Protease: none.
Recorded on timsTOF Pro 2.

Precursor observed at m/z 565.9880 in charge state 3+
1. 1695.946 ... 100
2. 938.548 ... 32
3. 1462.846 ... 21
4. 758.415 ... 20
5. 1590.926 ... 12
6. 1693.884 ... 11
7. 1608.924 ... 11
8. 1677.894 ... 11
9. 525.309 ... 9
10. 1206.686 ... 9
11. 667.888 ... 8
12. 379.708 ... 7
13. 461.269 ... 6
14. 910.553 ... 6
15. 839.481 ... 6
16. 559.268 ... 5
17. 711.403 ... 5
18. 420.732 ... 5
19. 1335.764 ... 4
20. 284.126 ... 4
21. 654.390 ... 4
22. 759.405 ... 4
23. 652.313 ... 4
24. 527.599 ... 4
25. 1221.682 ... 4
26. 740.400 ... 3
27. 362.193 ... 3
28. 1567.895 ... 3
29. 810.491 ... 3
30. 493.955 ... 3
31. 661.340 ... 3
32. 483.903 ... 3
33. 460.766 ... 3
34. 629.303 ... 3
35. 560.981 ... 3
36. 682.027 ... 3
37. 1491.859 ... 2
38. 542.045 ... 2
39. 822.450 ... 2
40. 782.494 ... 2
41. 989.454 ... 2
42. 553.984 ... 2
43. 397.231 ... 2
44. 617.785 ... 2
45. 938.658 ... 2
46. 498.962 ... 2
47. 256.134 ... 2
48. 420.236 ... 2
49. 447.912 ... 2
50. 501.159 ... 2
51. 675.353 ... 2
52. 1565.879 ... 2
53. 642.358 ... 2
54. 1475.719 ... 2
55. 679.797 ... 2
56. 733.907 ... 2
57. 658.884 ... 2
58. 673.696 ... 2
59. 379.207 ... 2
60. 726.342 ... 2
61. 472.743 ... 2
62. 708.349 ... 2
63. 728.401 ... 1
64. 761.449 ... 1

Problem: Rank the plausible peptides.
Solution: GAPKRGSGKVPWLKQS
Chance of being right: 99%
Alternative assignments: none in contention

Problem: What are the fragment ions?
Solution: [(362.193, "y3"), (379.708, "y6 2+"), (420.236, "b9 2+"), (420.732, "y7-NH3 2+"), (460.766, "b10-H2O 2+"), (461.269, "b10-NH3 2+"), (525.309, "internal-PWLK"), (654.390, "b7"), (658.884, "b13-H2O 2+"), (661.340, "y5"), (667.888, "b13 2+"), (711.403, "b8"), (740.400, "y6-H2O"), (758.415, "y6"), (822.450, "b9-NH3"), (839.481, "b9"), (910.553, "a10"), (938.548, "b10"), (1221.682, "b12"), (1462.846, "b14"), (1567.895, "y14"), (1590.926, "b15"), (1695.946, "parent")]

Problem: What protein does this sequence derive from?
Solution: Myelin basic protein (Mbp, P02688), residues 51 to 66.